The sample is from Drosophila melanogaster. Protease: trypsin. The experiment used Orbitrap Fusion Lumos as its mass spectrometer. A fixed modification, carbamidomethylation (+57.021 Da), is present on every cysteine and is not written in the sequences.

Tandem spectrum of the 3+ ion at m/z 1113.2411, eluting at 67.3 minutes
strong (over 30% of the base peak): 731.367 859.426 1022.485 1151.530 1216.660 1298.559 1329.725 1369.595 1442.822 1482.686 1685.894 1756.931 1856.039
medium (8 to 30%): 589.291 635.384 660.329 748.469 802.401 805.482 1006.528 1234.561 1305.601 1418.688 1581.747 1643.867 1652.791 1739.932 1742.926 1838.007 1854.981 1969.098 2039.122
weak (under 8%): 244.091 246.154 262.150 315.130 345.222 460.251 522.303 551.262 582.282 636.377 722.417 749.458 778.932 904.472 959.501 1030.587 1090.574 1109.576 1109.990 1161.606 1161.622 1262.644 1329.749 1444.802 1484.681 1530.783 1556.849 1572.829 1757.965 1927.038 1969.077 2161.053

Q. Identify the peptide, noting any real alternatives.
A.
- ILGTHIIGPGAGELINEAVLAM(ox)EYGAAAEDVAR, 0.99

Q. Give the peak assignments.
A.
- 1369.595: y13
- 1482.686: y14
- 859.426: y9
- 1298.559: y12
- 1022.485: y10
- 1685.894: b17
- 1756.931: b18
- 1856.039: b19
- 1151.530: y11
- 1442.822: b15
- 1216.660: b13
- 731.367: y7
- 1305.601: y13-CH4SO
- 1581.747: y15
- 660.329: y6
- 802.401: y8
- 1418.688: y14-CH4SO
- 1234.561: y12-CH4SO
- 748.469: b7
- 1652.791: y16
- 1969.098: b20
- 1838.007: b19-H2O
- 589.291: y5
- 1739.932: b18-NH3
- 635.384: b6
- 805.482: b8
- 460.251: y4
- 1329.749: b14
- 315.130: int. NEA
- 345.222: y3
- 1030.587: b11
- 778.932: b16^2+
- 246.154: y2
- 522.303: b5
- 244.091: int. NE
- 1556.849: b16

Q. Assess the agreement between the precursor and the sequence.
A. Computed m/z 1113.2414, giving -0.3 ppm error.